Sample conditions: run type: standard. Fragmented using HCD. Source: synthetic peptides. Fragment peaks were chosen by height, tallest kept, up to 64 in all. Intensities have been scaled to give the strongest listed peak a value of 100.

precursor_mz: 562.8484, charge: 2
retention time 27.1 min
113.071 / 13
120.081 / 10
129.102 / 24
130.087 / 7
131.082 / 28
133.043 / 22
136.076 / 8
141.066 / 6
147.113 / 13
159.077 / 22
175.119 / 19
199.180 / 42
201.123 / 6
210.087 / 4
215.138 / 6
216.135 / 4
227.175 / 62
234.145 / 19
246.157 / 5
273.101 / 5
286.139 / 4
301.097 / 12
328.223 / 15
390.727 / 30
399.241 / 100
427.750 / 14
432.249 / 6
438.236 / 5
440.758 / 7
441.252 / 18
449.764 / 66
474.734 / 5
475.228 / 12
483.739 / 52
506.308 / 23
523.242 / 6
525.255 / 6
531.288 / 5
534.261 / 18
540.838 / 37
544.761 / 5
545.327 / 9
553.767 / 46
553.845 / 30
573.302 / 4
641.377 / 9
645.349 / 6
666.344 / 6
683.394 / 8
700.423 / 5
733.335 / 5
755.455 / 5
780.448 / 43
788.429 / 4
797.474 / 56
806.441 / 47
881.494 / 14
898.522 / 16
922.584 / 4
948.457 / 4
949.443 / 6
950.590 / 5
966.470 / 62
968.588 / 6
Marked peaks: y1 +R (175.12) | y2 +A (246.16) | y6 (700.42) | y7 +P (797.47) | y7^2+ (399.24) | y8 +T (898.52) | y8^2+ (449.76) | y9^2+ +L (506.31) | b2 +LL (227.18) | b3 +T (328.22) | y6-NH3 (683.39) | y7-NH3 (780.45) | y7-NH3^2+ (390.73) | y8-NH3 (881.49) | y8-H2O^2+ (440.76) | y8-NH3^2+ (441.25) | a2 (199.18) | p-H2O^2+ (553.85) | internal-LT (215.14)
Rank 1: LLTPGQLRAR [0.99]
Error: -0.3 ppm | Matched intensity: 48% | Bonds covered: 6 of 9 | Neutral mass: 1123.682 Da